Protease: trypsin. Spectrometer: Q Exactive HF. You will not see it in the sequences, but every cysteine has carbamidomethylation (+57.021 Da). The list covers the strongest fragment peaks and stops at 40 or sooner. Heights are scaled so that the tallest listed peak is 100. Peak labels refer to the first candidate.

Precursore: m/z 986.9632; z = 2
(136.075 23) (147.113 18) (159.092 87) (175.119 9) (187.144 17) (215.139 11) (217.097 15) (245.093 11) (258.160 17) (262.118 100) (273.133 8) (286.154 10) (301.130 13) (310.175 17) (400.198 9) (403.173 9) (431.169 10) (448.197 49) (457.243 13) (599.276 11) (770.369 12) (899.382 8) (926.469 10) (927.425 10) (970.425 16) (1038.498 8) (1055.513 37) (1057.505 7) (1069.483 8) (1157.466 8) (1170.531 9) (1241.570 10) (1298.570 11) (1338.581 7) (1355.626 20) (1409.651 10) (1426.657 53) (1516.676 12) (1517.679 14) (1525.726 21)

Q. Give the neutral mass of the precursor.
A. Take the m/z, subtract 1.00728, multiply what remains by 2, and you get 1971.912 Da.

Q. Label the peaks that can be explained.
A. y1 (147.11); y2 (310.18); y3 (457.24); y6 (770.37); y7 (926.47); y8 (1055.51); y9 (1170.53); y10 (1241.57); y11 (1355.63); y12 (1426.66); y13 (1525.73); b2 (262.12); b3 (448.20); b13 (1516.68); y11-NH3 (1338.58); b2-NH3 (245.09); b3-NH3 (431.17); internal-WV-CO (258.16); internal-NW-CO (273.13); internal-WV (286.15); internal-NW (301.13); internal-NWV (400.20); imm(Y) (136.08); imm(W) (159.09); b13 isotope (1517.68)

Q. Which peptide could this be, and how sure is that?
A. FNWVANADERPTDFYK (0.99)

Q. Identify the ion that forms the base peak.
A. m/z 262.118: b2, the first 2 residues (FN), charge 1+.

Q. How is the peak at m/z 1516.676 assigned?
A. The ion b13 accounts for m/z 1516.676: the first 13 residues (FNWVANADERPTD), charge 1+.

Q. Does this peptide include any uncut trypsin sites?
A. No missed cleavages.

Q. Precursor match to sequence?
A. Calculated m/z: 986.9630; error: +0.2 ppm.